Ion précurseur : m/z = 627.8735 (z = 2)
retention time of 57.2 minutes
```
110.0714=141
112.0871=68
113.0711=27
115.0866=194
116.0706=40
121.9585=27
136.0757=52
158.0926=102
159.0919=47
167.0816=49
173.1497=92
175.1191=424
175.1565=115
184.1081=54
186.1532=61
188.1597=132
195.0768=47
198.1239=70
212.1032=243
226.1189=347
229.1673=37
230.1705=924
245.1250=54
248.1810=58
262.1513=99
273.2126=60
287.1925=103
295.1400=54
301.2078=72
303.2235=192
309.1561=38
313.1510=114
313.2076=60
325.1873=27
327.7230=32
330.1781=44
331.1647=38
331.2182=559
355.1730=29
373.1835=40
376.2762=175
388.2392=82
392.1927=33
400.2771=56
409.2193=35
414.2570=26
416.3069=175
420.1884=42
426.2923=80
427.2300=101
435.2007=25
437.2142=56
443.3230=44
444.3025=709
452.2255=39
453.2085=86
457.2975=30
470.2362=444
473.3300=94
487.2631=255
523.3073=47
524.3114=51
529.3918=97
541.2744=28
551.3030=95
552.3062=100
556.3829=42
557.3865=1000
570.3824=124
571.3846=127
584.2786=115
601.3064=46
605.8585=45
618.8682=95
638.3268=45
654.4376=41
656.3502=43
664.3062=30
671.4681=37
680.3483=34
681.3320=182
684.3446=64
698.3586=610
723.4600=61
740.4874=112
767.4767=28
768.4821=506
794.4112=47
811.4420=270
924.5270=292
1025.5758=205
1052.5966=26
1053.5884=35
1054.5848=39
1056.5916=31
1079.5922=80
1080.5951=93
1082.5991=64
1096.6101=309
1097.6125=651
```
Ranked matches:
1. [TMT6plex]-TILPNPQSR (almost certain)
Theoretical neutral mass: 1253.7295 Da
Mass error: +2.4 ppm
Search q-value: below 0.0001
From protein: Tyrosine-protein phosphatase non-receptor type 7 (PTPN7, P35236)
Species: Homo sapiens
Observed mass: 1253.732 Da
Stretches of unproven order: P6-Q7
Fragment matches: 112.0871 immonium R-NH3 | 158.0926 y1-NH3 | 175.1191 y1 | 184.1081 PN-CO internal | 198.1239 PQ-CO internal | 212.1032 PN internal | 226.1189 PQ internal | 230.1705 tag ion | 245.1250 y2-NH3 | 262.1513 y2 | 295.1400 PQS-H2O internal | 303.2235 a1 | 309.1561 PNP internal | 313.1510 PQS internal | 325.1873 LPN internal | 331.2182 b1 | 373.1835 y3-NH3 | 416.3069 a2 | 426.2923 b2-H2O | 437.2142 PNPQ internal | 444.3025 b2 | 470.2362 y4-NH3 | 487.2631 y4 | 529.3918 a3 | 557.3865 b3 | 584.2786 y5-NH3 | 601.3064 y5 | 618.8682 p-H2O++ | 654.4376 b4 | 680.3483 y6-H2O | 681.3320 y6-NH3 | 698.3586 y6 | 740.4874 a5 | 768.4821 b5 | 794.4112 y7-NH3 | 811.4420 y7 | 924.5270 y8

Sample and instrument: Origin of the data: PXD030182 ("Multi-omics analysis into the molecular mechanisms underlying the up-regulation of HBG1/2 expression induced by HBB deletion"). The sample derives from Homo sapiens. Experimental condition: strain: HUDEP2; material: cells; mixed conditions: wild type and HBB knockout. Protease for the digest: trypsin. Run on LTQ Orbitrap, fragmented with HCD.